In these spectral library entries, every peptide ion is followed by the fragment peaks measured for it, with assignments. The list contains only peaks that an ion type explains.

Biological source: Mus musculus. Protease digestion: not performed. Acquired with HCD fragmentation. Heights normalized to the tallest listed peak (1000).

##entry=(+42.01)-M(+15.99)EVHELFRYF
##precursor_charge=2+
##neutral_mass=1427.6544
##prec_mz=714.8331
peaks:
682.837 [1000] = p-CH4SO++
190.054 [975] = b1
1011.507 [968] = y7
506.257 [887] = y7++
874.447 [791] = y6
110.072 [592] = imm H
745.404 [587] = y5
319.096 [528] = b2
255.098 [447] = b2-CH4SO
632.320 [370] = y4
120.081 [266] = imm F
485.252 [228] = y3
555.791 [217] = y8++
136.076 [201] = imm Y
684.267 [175] = b5
491.226 [171] = b4-CH4SO
555.224 [168] = b4
550.764 [159] = b8++
620.268 [159] = b5-CH4SO
267.109 [152] = internal HE
1239.619 [152] = y9
1110.576 [134] = y8
237.135 [104] = internal VH
166.087 [101] = y1
390.170 [99] = a3
354.166 [94] = b3-CH4SO
418.165 [93] = b3
611.307 [92] = y9-H2O++
329.150 [90] = y2
797.351 [86] = b6
366.178 [85] = internal EVH
705.831 [84] = p-H2O++
620.312 [77] = y9++
Confidence in the match: 99%

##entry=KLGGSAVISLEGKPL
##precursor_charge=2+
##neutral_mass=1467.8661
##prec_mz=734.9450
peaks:
229.155 [1000] = y2
1240.728 [204] = b13
1055.611 [162] = b11
102.056 [151] = imm E
1112.633 [109] = b12
726.454 [101] = b8
926.568 [77] = b10
132.102 [75] = y1
613.368 [74] = b7
315.167 [73] = internal EGK
813.484 [62] = b9
297.156 [59] = internal EGK-H2O
1227.695 [52] = y13
299.208 [48] = b3
242.187 [47] = b2
414.272 [46] = y4
Confidence in the match: 99%

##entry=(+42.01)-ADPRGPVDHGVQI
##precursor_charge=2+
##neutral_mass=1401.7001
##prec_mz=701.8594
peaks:
587.821 [1000] = y11++
522.748 [488] = b10++
242.150 [348] = y2-H2O
243.134 [294] = y2-NH3
622.333 [267] = internal PRGPVD
260.161 [207] = y2
572.282 [200] = b11++
636.311 [179] = b6
494.237 [164] = b9++
110.072 [156] = imm H
578.816 [136] = y11-H2O++
850.407 [107] = b8
285.156 [103] = internal GVQ
553.311 [88] = y5
579.307 [74] = y11-NH3++
507.306 [58] = internal PRGPV
987.467 [49] = b9
1143.557 [41] = b11
Confidence in the match: 99%